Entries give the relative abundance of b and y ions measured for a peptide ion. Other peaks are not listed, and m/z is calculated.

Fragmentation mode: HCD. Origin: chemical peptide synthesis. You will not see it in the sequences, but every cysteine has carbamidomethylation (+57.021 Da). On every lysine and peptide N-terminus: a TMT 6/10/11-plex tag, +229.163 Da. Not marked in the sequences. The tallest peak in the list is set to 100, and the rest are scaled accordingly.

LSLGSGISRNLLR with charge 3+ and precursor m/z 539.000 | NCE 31
175.119, 100 y1
664.398, 67 b11²⁺
720.940, 100 b12²⁺
744.445, 33 b6

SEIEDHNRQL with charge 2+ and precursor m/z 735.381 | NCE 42
317.202, 14 b1
416.262, 11 y3
446.245, 42 b2
470.732, 13 b6²⁺
527.754, 11 b7²⁺
530.305, 10 y4
559.329, 16 b3
605.804, 10 b8²⁺
667.363, 100 y5
669.834, 6 b9²⁺
688.371, 23 b4
782.390, 9 y6
803.398, 81 b5
911.433, 8 y7
940.457, 10 b6
1024.517, 7 y8

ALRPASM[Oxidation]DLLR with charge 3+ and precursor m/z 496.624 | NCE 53
175.119, 100 y1
285.700, 14 b3²⁺
288.203, 10 y2
301.207, 82 b1
334.226, 2 b4²⁺
369.745, 4 b5²⁺
401.287, 47 y3
414.291, 38 b2
516.314, 10 y4
570.393, 2 b3

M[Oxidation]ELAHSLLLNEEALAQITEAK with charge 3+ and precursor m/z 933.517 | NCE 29
376.276, 13 y1
447.313, 20 y2
457.734, 3 b6²⁺
514.276, 13 b7²⁺
570.818, 29 b8²⁺
576.355, 16 y3
627.360, 6 b9²⁺
677.403, 54 y4
684.381, 7 b10²⁺
748.903, 20 b11²⁺
790.487, 37 y5
813.424, 43 b12²⁺
827.428, 6 b5
848.943, 100 b13²⁺
905.485, 80 b14²⁺
918.546, 41 y6
941.003, 54 b15²⁺
989.583, 43 y7
1005.032, 44 b16²⁺
1061.574, 23 b17²⁺
1102.667, 19 y8
1173.704, 6 y9
1176.620, 5 b19²⁺
1253.713, 5 b9
1302.747, 6 y10
1431.789, 5 y11

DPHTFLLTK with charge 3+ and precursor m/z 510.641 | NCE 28
290.158, 14 b3²⁺
340.682, 35 b4²⁺
345.197, 100 b1
376.276, 18 y1
414.216, 36 b5²⁺
442.250, 3 b2
470.758, 35 b6²⁺
477.323, 60 y2
527.300, 7 b7²⁺
544.837, 2 y7²⁺
577.824, 2 b8²⁺
579.309, 11 b3
590.407, 49 y3
593.363, 20 y8²⁺
680.357, 2 b4
703.492, 22 y4
850.560, 9 y5
951.608, 4 y6

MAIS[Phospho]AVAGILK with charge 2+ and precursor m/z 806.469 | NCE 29
361.211, 66 b1
376.276, 89 y1
432.248, 67 b2
489.360, 67 y2
545.332, 81 b3
602.444, 15 y3
659.465, 75 y4
730.502, 100 y5
829.571, 35 y6
882.436, 38 b6
900.608, 63 y7
953.473, 21 b7
1067.606, 19 y8
1123.578, 14 b9
1236.662, 12 b10

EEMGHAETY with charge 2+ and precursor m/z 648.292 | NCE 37
182.081, 6 y1
283.129, 6 y2
359.213, 4 b1
407.192, 64 b5²⁺
442.710, 19 b6²⁺
488.255, 12 b2
507.232, 16 b7²⁺
557.755, 4 b8²⁺
619.296, 15 b3
676.317, 100 b4
813.376, 13 b5
884.413, 4 b6
1013.456, 1 b7

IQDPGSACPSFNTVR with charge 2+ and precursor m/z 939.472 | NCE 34
175.119, 17 y1
274.187, 4 y2
343.254, 85 b1
375.235, 3 y3
471.313, 20 b2
489.278, 2 y4
586.340, 100 b3
636.346, 2 y5
646.806, 1 y12²⁺
740.414, 2 b5
820.431, 9 y7
827.446, 3 b6
898.483, 4 b7
980.462, 3 y8
1051.499, 2 y9
1058.514, 7 b8
1138.531, 1 y10
1195.552, 2 y11
1292.605, 55 y12
1407.632, 2 y13

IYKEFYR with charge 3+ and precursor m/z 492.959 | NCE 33
175.119, 53 y1
338.182, 3 y2
343.254, 10 b1
432.291, 19 b3²⁺
485.251, 22 y3
496.813, 100 b4²⁺
506.318, 2 b2
567.811, 29 y6²⁺
570.347, 86 b5²⁺
614.293, 3 y4
651.879, 61 b6²⁺

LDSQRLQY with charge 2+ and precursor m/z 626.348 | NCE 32
182.081, 17 y1
310.140, 8 y2
343.254, 16 b1
415.240, 38 b5²⁺
458.281, 63 b2
471.782, 29 b6²⁺
535.811, 28 b7²⁺
545.313, 84 b3
673.372, 17 b4
794.416, 100 y6
829.473, 12 b5
909.442, 34 y7
942.557, 17 b6